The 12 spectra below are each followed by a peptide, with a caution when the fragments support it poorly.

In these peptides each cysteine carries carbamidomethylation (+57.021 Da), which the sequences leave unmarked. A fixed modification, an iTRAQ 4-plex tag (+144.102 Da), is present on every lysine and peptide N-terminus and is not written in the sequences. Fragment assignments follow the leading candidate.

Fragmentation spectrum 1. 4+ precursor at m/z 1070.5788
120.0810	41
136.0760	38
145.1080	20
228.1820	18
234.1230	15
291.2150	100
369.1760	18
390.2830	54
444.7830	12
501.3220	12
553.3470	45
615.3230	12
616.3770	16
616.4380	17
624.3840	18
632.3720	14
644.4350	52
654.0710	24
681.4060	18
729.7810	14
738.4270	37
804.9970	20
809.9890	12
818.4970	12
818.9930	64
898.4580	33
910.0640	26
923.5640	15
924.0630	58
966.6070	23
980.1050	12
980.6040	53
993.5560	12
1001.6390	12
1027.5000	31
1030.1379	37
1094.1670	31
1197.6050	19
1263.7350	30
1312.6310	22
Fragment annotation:
291.22  y1
390.28  y2
553.35  y3
624.38  y4
681.41  y5
738.43  y6
898.46  y7
1027.50  y8
1197.61  y10
1312.63  y11
644.44  b3
444.78  b5^2
1001.64  b6
501.32  b6^2
1263.74  b8
632.37  b8^2
818.99  b10^2
924.06  b12^2
616.38  b12^3
980.60  b13^2
654.07  b13^3
1030.14  b14^2
1094.17  b15^2
729.78  b15^3
809.99  b10-18^2
616.44  a3
120.08  imm(F)
136.08  imm(Y)
145.11  cleaved tag
Matches:
1) LNKPFLFDTKPLIVQYEVNFQN(deam)GIECGGAYVK 85%
Theoretical neutral mass: 4278.2886 Da; Error: -0.6 ppm; Species: Mus musculus

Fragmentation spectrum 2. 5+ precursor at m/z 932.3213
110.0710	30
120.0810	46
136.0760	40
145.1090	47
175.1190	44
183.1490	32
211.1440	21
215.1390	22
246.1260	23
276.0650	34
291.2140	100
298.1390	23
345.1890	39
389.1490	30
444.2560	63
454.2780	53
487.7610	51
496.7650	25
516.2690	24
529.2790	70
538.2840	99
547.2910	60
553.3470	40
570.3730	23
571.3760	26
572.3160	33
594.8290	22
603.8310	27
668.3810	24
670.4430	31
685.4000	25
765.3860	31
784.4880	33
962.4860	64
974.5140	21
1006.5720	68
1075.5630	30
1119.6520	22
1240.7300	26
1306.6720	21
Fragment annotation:
291.21  y1
454.28  y2
553.35  y3
668.38  y4
1006.57  y7
1119.65  y8
496.77  b8^2
547.29  b9^2
603.83  b10^2
974.51  b8-18
487.76  b8-18^2
1075.56  b9-18
538.28  b9-18^2
594.83  b10-18^2
183.15  int LP-28
211.14  int LP
215.14  int TL
276.07  int DC
389.15  int LDC
136.08  imm(Y)
145.11  cleaved tag
Matches:
1) KDGSASGTTLLEALDCILPPTRPTDKPLRLPLQDVYK with an M+2 precursor 90%
Theoretical neutral mass: 4654.5855 Da; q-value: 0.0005; Species: Mus musculus

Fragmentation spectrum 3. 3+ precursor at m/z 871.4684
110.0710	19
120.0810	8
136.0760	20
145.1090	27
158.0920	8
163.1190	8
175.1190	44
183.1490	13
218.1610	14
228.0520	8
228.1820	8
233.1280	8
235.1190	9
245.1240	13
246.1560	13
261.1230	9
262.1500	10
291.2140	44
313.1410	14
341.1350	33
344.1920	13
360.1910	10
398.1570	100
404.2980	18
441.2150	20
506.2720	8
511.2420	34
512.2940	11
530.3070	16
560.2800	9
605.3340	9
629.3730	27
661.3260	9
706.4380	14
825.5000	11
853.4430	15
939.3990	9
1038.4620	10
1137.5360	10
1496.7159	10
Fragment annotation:
291.21  y1
530.31  b4
629.37  b5
661.33  y10-18^2
512.29  b4-18
825.50  b7-18
120.08  imm(F)
136.08  imm(Y)
145.11  cleaved tag
Matches:
1) VQSAVITVPAYFN(deam)DSQRQATK 25%
2) VQSAVITVPAYFNDSQRQ(deam)ATK 15%
3) VQSAVITVPAYFNDSQ(deam)RQATK 15%

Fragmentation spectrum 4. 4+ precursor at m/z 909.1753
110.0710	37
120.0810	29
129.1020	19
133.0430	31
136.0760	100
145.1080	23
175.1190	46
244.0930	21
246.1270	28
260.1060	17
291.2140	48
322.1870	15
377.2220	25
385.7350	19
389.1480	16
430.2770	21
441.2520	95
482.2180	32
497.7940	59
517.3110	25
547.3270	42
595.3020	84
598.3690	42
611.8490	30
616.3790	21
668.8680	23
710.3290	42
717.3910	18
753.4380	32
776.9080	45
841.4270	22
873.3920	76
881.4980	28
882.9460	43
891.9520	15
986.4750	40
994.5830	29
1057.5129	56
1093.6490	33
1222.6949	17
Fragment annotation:
175.12  y1
322.19  y2
482.22  y3
595.30  y4
710.33  y5
873.39  y6
986.48  y7
1057.51  y8
430.28  b3
517.31  b4
616.38  b5
753.44  b6
377.22  b6^2
881.50  b7
441.25  b7^2
994.58  b8
497.79  b8^2
1093.65  b9
547.33  b9^2
1222.69  b10
611.85  b10^2
668.87  b11^2
776.91  b13^2
841.43  b14^2
891.95  b15^2
598.37  b5-18
882.95  b15-18^2
244.09  int EN
389.15  int CID
110.07  imm(H)
120.08  imm(F)
133.04  imm(C(cam))
136.08  imm(Y)
145.11  cleaved tag
Matches:
1) ATLSVHQLVENTDETYCIDNEALYDICFR 99%
Theoretical neutral mass: 3632.6885 Da; Error: -4.5 ppm; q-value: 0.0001; Peptide ends: one end was not made by the enzyme

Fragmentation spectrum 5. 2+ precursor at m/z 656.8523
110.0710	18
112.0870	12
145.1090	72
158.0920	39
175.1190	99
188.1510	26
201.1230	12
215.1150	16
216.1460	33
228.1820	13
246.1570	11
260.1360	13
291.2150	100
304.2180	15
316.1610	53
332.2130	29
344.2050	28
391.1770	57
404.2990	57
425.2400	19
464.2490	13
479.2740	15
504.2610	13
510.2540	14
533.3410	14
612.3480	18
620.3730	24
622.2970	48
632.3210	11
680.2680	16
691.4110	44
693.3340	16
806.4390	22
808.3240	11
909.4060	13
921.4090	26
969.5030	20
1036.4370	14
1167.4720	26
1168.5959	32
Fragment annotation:
291.22  y1
404.30  y2
533.34  y3
620.37  y4
691.41  y5
806.44  y6
969.50  y7
216.15  b1
344.21  b2
622.30  b4
693.33  b5
909.41  b7
188.15  a1
479.27  a3
145.11  cleaved tag
Matches:
1) AQYDASELK 99%
Theoretical neutral mass: 1311.6914 Da; Error: -1.0 ppm; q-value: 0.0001; Species: Mus musculus; Peptide ends: one end was not made by the enzyme

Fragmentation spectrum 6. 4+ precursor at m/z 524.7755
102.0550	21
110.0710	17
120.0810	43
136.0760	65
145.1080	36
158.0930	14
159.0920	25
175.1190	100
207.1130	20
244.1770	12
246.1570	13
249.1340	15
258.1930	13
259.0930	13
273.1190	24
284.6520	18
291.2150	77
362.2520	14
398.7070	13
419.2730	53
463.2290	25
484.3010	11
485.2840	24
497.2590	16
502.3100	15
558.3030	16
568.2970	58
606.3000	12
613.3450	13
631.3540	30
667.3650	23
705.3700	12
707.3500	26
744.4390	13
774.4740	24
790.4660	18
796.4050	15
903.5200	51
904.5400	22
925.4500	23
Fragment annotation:
291.22  y1
502.31  y3
631.35  y4
744.44  y5
497.26  b3
249.13  b3^2
568.30  b4
284.65  b4^2
667.37  b5
796.41  b6
398.71  b6^2
925.45  b7
463.23  b7^2
484.30  y3-18
485.28  y3-17
613.35  y4-18
102.06  imm(E)
110.07  imm(H)
145.11  cleaved tag
Matches:
1) HSQAVEELADQLEQT(-h2o)K 90%
Theoretical neutral mass: 2095.0789 Da; Error: -2.9 ppm; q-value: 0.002; Species: Mus musculus

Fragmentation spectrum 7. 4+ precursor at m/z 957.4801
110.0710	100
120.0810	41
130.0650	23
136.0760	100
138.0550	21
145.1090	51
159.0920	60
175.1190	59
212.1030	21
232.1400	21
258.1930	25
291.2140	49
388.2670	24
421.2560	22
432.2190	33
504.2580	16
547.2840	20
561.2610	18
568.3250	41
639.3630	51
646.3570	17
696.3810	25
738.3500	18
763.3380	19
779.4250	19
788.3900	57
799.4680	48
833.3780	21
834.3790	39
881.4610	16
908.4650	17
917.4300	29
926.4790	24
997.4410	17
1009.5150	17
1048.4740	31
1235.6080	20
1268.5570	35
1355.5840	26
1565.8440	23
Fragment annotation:
175.12  y1
799.47  y7
1565.84  y14
504.26  b3
834.38  b7
997.44  b8
738.35  b12^2
110.07  imm(H)
120.08  imm(F)
136.08  imm(Y)
145.11  cleaved tag
Matches:
1) MLDSGADYLHLDVMDGHFVPNITFGHPVVESLR with an M+1 precursor 60%

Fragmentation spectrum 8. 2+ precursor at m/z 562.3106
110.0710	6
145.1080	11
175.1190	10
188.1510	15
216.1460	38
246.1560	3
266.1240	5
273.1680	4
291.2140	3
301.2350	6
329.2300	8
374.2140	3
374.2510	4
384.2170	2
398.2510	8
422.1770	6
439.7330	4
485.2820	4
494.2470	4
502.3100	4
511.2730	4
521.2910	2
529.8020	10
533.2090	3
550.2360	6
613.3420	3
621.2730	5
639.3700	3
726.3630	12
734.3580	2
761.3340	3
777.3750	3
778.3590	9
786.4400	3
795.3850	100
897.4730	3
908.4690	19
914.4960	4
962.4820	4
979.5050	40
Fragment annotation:
175.12  y1
246.16  y2
374.21  y3
511.27  y4
726.36  y6
795.39  y7
908.47  y8
216.15  b1
329.23  b2
398.25  b3
485.28  b4
613.34  b5
439.73  b7^2
494.25  y4-17
777.38  y7-18
778.36  y7-17
188.15  a1
301.24  a2
266.12  int QH
422.18  int S(-h2o)SQH
110.07  imm(H)
145.11  cleaved tag
Matches:
1) ALS(-h2o)SQHQAR 90%
Theoretical neutral mass: 1122.6016 Da; Error: +4.5 ppm; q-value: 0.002; Species: Mus musculus

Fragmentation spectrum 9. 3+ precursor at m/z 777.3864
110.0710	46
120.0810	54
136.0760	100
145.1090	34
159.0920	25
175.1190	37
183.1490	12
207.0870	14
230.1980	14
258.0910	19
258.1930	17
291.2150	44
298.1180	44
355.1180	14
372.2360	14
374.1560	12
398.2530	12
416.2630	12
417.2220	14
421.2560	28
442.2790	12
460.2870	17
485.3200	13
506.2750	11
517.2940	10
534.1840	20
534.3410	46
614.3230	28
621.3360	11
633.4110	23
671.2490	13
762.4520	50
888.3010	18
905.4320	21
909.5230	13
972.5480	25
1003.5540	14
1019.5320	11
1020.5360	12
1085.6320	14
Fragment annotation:
291.22  y1
517.29  b3
905.43  b7
136.08  imm(Y)
145.11  cleaved tag
Matches:
1) MIQMAGEIADGMAYLNAN(deam)K 20%
2) MIQMAGEIADGMAYLN(deam)ANK 10%
3) GVM(ox)GGQSAGPQHTEAETIQK 5%

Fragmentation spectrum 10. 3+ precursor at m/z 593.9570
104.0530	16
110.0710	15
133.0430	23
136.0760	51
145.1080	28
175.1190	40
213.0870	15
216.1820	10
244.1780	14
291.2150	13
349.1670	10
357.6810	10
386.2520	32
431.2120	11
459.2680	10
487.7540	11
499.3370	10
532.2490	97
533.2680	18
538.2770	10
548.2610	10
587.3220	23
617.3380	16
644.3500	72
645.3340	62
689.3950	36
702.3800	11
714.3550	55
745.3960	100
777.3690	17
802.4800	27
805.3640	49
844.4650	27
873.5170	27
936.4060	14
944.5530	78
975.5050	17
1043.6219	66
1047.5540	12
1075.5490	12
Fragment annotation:
175.12  y1
459.27  y4
587.32  y6
644.35  y7
745.40  y8
844.47  y9
975.51  y10
532.25  b4
645.33  b5
805.36  b6
936.41  b7
617.34  a5
777.37  a6
104.05  imm(M)
133.04  imm(C(cam))
145.11  cleaved tag
Matches:
1) DTGNLCMVTGGANLGR 99%
Theoretical neutral mass: 1778.8525 Da; Error: -1.9 ppm; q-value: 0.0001; Peptide ends: one end was not made by the enzyme

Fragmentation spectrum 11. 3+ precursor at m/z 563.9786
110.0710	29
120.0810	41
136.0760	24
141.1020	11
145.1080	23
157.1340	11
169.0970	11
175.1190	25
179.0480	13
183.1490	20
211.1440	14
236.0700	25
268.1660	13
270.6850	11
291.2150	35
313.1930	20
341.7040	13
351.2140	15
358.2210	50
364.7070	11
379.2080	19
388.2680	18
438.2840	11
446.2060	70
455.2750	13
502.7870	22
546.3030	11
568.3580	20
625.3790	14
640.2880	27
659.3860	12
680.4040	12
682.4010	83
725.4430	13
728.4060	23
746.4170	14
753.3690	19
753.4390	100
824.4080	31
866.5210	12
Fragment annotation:
179.05  y1
236.07  y2
446.21  y4
640.29  y6
753.37  y7
824.41  y8
358.22  b2
455.28  b3
568.36  b4
625.38  b5
682.40  b6
753.44  b7
866.52  b8
725.44  a7
183.15  int PL-28
211.14  int PL
268.17  int PLG
379.21  int ALGH
110.07  imm(H)
145.11  cleaved tag
Matches:
1) VNPLGGAIALGHPLGC 99%
Theoretical neutral mass: 1688.9154 Da; Error: -0.8 ppm; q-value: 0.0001; Peptide ends: one end was not made by the enzyme

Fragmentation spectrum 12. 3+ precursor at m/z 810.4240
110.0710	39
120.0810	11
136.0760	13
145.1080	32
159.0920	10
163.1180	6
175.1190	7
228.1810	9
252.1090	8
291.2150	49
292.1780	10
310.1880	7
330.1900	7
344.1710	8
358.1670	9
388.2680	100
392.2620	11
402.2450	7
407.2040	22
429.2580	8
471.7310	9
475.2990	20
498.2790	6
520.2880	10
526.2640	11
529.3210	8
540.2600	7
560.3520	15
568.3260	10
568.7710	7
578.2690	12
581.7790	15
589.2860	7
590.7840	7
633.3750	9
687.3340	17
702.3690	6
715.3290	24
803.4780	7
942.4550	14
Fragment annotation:
291.22  y1
388.27  y2
475.30  y3
803.48  y6
402.25  y6^2
292.18  b1
407.20  b2
578.27  b5
715.33  b6
358.17  b6^2
942.46  b8
471.73  b8^2
540.26  b9^2
590.78  b10^2
581.78  b10-18^2
687.33  a6
252.11  int NH
110.07  imm(H)
120.08  imm(F)
159.09  imm(W)
145.11  cleaved tag
Matches:
1) FN(deam)GGGHINHTIFWTNLSPK 99%
Theoretical neutral mass: 2428.2531 Da; Error: -1.2 ppm; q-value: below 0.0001; Species: Mus musculus

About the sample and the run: Organism(s): Mus musculus. Experimental condition: material: sperm; itraq mix: Cmtm4 knockout and wild type. The sample was digested using trypsin. The spectra were recorded on Q Exactive.